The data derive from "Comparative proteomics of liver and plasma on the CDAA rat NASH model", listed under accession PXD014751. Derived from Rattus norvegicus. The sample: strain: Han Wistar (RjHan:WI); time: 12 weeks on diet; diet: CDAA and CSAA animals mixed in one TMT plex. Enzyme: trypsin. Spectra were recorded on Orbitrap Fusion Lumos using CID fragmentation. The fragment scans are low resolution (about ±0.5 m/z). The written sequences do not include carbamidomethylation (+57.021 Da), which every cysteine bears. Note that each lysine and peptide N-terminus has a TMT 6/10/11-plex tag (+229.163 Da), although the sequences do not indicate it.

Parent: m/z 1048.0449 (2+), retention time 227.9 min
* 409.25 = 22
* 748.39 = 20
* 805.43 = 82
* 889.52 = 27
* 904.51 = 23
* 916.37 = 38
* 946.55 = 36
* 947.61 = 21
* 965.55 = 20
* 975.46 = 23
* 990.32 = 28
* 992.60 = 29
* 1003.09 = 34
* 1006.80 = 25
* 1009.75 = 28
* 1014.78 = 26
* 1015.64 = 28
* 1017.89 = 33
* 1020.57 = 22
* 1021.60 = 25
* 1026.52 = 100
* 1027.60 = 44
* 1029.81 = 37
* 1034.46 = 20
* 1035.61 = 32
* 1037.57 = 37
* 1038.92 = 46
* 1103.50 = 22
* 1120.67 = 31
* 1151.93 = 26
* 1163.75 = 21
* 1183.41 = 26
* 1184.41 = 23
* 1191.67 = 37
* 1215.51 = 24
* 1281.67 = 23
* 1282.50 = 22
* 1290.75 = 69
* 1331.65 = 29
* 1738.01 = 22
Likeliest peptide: QGFGEMLQAVPLADSFR
Certainty: 90%
Close rivals: none found
Error: -0.9 ppm
Backbone bonds with an ion: 7 of 16
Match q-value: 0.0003
Source protein: DNA repair nuclease/redox regulator APEX1 (Apex1, P43138)
Protein positions: 237-253
Organism: Rattus norvegicus
Neutral mass: 2094.075 Da
Residues the ladder does not order: G2-E5, M6-L7, P11-D14, S15-R17
Peaks accounted for:
* 409.25 = 22 = y3+
* 748.39 = 20 = b5+
* 805.43 = 82 = y7+
* 889.52 = 27 = ?
* 904.51 = 23 = y8+
* 916.37 = 38 = ?
* 946.55 = 36 = ?
* 947.61 = 21 = ?
* 965.55 = 20 = ?
* 975.46 = 23 = b7-NH3+ or y9+
* 990.32 = 28 = ?
* 992.60 = 29 = b7+
* 1003.09 = 34 = ?
* 1006.80 = 25 = ?
* 1009.75 = 28 = ?
* 1014.78 = 26 = ?
* 1015.64 = 28 = ?
* 1017.89 = 33 = ?
* 1020.57 = 22 = ?
* 1021.60 = 25 = ?
* 1026.52 = 100 = ?
* 1027.60 = 44 = ?
* 1029.81 = 37 = ?
* 1034.46 = 20 = ?
* 1035.61 = 32 = ?
* 1037.57 = 37 = ?
* 1038.92 = 46 = prec-H2O++
* 1103.50 = 22 = y10+
* 1120.67 = 31 = b8+
* 1151.93 = 26 = ?
* 1163.75 = 21 = ?
* 1183.41 = 26 = ?
* 1184.41 = 23 = ?
* 1191.67 = 37 = b9+
* 1215.51 = 24 = ?
* 1281.67 = 23 = ?
* 1282.50 = 22 = ?
* 1290.75 = 69 = b10+
* 1331.65 = 29 = ?
* 1738.01 = 22 = y16+